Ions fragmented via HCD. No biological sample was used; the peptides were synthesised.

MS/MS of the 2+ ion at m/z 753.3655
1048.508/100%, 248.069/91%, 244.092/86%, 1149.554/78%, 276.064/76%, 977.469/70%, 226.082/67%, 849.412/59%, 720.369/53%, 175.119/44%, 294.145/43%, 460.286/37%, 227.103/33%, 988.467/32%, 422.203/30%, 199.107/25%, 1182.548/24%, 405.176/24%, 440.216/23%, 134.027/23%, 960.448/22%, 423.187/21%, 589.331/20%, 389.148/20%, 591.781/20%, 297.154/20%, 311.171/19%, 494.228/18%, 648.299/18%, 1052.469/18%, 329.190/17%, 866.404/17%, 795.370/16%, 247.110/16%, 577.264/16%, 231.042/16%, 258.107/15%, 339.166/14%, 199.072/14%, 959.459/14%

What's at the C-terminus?
R, arginine.

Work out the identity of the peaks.
175.119 -> y1 +R, 460.286 -> y4 +TAL, 589.331 -> y5 +E, 720.369 -> y6 +M, 849.412 -> y7 +E, 977.469 -> y8 +Q, 1048.508 -> y9 +A, 1149.554 -> y10 +T, 244.092 -> b2 +EN, 959.459 -> y8-H2O, 960.448 -> y8-NH3, 226.082 -> b2-H2O, 339.166 -> b3-H2O, 440.216 -> b4-H2O, 258.107 -> internal QE, 389.148 -> internal QEM

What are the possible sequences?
{"ENLTAQEMETALR": "99%"}

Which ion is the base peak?
What appears at m/z 1048.508 is y9, namely the last 9 residues (AQEMETALR), charge 1+.

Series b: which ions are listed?
b2.